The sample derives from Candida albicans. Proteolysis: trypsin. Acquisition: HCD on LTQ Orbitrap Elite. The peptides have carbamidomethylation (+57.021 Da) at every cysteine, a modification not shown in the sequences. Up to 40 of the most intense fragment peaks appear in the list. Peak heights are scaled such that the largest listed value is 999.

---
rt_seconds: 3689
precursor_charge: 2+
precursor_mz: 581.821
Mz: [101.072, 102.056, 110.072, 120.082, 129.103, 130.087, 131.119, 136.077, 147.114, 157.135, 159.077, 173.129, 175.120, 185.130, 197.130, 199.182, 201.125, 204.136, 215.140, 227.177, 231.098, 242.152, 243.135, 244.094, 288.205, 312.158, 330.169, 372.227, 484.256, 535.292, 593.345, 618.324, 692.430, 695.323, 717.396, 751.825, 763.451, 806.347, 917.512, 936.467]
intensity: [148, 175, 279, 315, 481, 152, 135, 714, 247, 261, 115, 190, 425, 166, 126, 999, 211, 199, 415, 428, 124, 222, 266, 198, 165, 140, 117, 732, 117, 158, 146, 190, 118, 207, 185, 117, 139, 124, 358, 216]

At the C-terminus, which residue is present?
Lysine, i.e. K.

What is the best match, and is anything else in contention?
  LILQCYPAGK	very strong, 99%

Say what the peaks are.
imm Q at 101.072, y1-H2O at 129.103, y1-NH3 at 130.087, imm Y at 136.077, y1 at 147.114, a2 at 199.182, y2 at 204.136, b2 at 227.177, internal-LQ at 242.152, y4 at 372.227, y5 at 535.292, y6 at 695.323, y8 at 936.467

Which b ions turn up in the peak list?
b2.

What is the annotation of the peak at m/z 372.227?
The ion at m/z 372.227 is y4, corresponding to the last 4 residues (PAGK), charge 1+.

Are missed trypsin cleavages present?
No missed sites.